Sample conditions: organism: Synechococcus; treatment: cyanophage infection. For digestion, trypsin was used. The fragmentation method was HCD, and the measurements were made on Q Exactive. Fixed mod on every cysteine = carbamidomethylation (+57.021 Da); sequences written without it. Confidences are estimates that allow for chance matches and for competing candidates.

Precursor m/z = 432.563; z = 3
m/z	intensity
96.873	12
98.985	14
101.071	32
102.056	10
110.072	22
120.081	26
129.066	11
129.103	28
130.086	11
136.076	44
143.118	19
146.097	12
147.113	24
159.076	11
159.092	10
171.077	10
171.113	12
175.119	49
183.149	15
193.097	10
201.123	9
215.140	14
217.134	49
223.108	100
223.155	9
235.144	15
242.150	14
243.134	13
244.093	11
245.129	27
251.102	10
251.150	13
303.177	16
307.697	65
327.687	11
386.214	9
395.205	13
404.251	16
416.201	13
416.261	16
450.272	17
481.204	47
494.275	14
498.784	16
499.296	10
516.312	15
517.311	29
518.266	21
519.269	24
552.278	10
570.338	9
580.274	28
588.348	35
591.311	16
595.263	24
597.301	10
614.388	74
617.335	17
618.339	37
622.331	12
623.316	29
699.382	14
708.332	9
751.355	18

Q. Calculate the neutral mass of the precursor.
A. The neutral mass is 1294.667 Da, from (m/z − 1.00728) × 3.

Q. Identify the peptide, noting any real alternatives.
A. HIDDVQATLQR (99%)

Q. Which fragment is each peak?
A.
- immonium Q, 101.071
- immonium H, 110.072
- y1, 175.119
- a2, 223.155
- b2, 251.150
- y2, 303.177
- y3, 416.261
- b4, 481.204
- y4-H2O, 499.296
- y4, 517.311
- b10-H2O++, 552.278
- y5-H2O, 570.338
- b5, 580.274
- y5, 588.348
- y6-NH3, 699.382
- b6, 708.332

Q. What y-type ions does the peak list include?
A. y1, y2, y3, y4 and y5.

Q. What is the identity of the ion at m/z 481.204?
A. What appears at m/z 481.204 is b4, namely the first 4 residues (HIDD), charge 1+.

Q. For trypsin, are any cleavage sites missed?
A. Missed sites: 0.

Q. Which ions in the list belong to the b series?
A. b2, b4, b5 and b6.